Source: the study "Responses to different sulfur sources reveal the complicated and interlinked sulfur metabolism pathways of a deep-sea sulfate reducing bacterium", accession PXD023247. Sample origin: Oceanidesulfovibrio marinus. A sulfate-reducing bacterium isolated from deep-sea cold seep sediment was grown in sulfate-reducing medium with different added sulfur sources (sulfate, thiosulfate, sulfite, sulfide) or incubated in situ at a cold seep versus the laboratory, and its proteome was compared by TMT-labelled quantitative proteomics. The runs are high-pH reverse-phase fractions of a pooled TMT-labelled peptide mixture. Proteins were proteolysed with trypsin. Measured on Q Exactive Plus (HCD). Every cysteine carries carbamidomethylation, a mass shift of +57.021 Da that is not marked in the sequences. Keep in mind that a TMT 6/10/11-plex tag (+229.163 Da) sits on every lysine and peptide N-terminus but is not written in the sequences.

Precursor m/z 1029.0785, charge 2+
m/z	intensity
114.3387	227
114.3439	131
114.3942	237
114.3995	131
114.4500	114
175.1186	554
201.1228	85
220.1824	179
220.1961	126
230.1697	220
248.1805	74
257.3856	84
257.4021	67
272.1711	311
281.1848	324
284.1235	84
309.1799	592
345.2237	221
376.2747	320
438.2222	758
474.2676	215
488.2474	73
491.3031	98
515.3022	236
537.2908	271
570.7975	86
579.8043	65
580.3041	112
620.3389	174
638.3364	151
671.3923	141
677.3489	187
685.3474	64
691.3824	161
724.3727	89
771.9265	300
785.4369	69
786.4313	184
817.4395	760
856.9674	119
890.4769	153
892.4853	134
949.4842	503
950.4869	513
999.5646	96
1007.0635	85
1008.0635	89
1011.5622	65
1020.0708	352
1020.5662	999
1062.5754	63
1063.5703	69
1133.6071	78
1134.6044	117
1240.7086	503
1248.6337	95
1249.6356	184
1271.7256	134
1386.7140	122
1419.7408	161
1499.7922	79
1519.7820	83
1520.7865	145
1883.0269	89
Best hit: GIDRDLLIDTLEEAVR
Assignment confidence: 99%
Calculated mass: 2056.1367 Da
Share of listed intensity explained: 38%
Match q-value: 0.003
Protein's organism: Oceanidesulfovibrio marinus
Neutral mass: 2056.142 Da
Residues whose order the peaks leave open: G1-D3, R4-D5, L6-D9, T10-E12
What each peak is:
ion	m/z
y1	175.1186
y3	345.2237
y4	474.2676
y7	817.4395
y11	1271.7256
y13²⁺	771.9265
b3	515.3022
b5	786.4313
b9	1240.7086
b13²⁺	856.9674
b14²⁺	892.4853
b15	1883.0269
precursor-H2O²⁺	1020.0708
precursor-NH3²⁺	1020.5662
intact tag	230.1697